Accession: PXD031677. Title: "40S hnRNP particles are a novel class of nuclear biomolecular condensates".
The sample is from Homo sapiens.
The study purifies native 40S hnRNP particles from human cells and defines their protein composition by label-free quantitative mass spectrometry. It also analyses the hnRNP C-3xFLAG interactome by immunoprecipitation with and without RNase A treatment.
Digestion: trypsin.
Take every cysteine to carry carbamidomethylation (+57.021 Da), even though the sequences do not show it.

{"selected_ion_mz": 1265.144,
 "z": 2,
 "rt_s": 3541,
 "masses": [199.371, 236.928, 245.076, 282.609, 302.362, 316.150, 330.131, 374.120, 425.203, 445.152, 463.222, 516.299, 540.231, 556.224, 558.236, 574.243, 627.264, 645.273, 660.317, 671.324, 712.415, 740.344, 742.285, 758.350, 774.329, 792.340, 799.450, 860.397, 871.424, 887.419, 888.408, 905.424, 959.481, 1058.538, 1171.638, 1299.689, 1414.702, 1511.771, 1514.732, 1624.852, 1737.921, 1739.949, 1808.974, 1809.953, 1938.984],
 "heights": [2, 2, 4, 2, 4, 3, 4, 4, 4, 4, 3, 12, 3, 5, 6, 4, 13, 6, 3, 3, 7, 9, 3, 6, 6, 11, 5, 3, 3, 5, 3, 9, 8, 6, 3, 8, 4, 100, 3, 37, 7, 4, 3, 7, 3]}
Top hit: FSLDEEAILPDQIVCSPVPMLR
Reliability: 0.99
Alternatives: -
Modifications: only the fixed ones
Formula: C112H181N27O35S2
Calculated mass: 2528.2655 Da
Bond coverage: 13 of 21
Source protein: 5'-3' exoribonuclease 2 (XRN2, Q9H0D6)
Location: 722-743
Measured neutral mass: 2528.273 Da
Residues whose order the peaks leave open: F1-D4, P17-V18, P19-R22
Assignments:
245.076 → int DE
316.150 → int SLD
330.131 → int EEA
374.120 → int DEE
445.152 → int DEEA
463.222 → b4
516.299 → y4
574.243 → b5-H2O
712.415 → y6
774.329 → b7-H2O
792.340 → b7
799.450 → y7
887.419 → b8-H2O
905.424 → b8
959.481 → y8
1058.538 → y9
1171.638 → y10
1299.689 → y11
1414.702 → y12
1511.771 → y13
1624.852 → y14
1737.921 → y15
1808.974 → y16